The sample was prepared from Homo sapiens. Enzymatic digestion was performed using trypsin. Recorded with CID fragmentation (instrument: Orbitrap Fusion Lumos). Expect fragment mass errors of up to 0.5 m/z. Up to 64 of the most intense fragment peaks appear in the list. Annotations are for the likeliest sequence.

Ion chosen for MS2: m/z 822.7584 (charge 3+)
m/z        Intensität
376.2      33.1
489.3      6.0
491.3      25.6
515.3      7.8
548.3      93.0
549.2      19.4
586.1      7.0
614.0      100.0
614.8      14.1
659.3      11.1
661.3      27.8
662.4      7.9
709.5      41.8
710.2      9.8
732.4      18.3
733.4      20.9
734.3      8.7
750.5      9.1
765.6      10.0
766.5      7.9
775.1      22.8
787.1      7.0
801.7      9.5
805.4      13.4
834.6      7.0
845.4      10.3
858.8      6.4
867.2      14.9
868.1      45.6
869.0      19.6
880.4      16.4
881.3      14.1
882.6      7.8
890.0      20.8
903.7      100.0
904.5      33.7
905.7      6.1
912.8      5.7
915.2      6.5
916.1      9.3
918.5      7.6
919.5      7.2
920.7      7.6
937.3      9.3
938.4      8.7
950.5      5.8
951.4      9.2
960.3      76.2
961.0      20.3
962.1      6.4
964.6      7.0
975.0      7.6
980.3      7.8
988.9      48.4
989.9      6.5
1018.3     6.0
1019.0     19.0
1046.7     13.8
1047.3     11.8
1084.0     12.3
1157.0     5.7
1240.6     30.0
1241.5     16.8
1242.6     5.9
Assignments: 376.2 -> y1, 491.3 -> y2, 548.3 -> y3, 661.3 -> y4, 732.4 -> y5, 918.5 -> y6, 765.6 -> y12(2+), 515.3 -> b3, 733.4 -> b5, 880.4 -> b6, 937.3 -> b7, 709.5 -> b12(2+), 775.1 -> b13(2+), 868.1 -> b14(2+), 903.7 -> b15(2+), 960.3 -> b16(2+), 988.9 -> b17(2+), 659.3 -> y10-H2O(2+), 549.2 -> y3 isotope, 662.4 -> y4 isotope, 734.3 -> b5 isotope
Suggested sequence: (+229.16)-N(+0.98)GIAFM(+15.99)GPPSQAMWALGDK(+229.16)
Confidence: 95%
Elemental formula: C105[13C]8H174N24[15N]2O31S2
Monoisotopic mass: 2465.2489 Da
Error: +1.8 ppm
Intensity explained: 54%
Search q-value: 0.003
Taxon: Homo sapiens
Precursor neutral mass: 2465.253 Da